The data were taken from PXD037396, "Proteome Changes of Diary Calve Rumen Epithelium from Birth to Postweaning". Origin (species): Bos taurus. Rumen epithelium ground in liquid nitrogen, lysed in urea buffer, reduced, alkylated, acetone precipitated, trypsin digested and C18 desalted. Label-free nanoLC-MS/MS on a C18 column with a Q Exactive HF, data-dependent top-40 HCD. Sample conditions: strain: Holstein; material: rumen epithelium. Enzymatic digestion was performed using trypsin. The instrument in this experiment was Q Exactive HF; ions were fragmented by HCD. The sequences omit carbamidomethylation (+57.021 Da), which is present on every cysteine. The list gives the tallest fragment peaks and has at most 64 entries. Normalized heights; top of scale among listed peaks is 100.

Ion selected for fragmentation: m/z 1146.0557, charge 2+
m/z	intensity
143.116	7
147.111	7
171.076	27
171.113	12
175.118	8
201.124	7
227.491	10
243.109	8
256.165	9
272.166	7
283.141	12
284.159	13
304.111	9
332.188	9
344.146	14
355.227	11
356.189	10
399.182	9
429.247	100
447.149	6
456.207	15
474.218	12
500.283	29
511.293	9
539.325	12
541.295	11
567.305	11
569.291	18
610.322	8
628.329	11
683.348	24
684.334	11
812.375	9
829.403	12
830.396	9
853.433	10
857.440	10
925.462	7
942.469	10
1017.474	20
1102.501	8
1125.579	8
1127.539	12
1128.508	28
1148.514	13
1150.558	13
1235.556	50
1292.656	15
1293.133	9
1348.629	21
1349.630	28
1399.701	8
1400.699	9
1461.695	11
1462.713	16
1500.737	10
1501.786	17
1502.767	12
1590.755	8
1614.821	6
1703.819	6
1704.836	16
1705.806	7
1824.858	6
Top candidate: AVTDSINQLISMCTQQAPGQK with an M+1 precursor
Conf.: 0.70
Runners-up: AVTDSINQ[Deamidated]LISMCTQQAPGQK 0.10
Peak labels (top candidate): 147.11 -> y1+ | 332.19 -> y3+ | 429.25 -> y4+ | 500.28 -> y5+ | 628.33 -> y6+ | 857.44 -> y8+ | 1017.47 -> y9+ | 1148.51 -> y10+ | 1235.56 -> y11+ | 1348.63 -> y12+ | 1461.70 -> y13+ | 1703.82 -> y15+ | 171.11 -> b2+ | 272.17 -> b3+ | 474.22 -> b5+ | 829.40 -> b8+ | 456.21 -> b5-H2O+ | 569.29 -> b6-H2O+ | 683.35 -> b7-H2O+ | 812.38 -> b8-NH3+ | 925.46 -> b9-NH3+ | 1125.58 -> b11-NH3+ | 143.12 -> a2+ | 201.12 -> internal VT | 243.11 -> internal NQ | 283.14 -> internal PGQ | 304.11 -> internal TDS | 356.19 -> internal INQ | 1349.63 -> y12+ isotope | 1704.84 -> y15+ isotope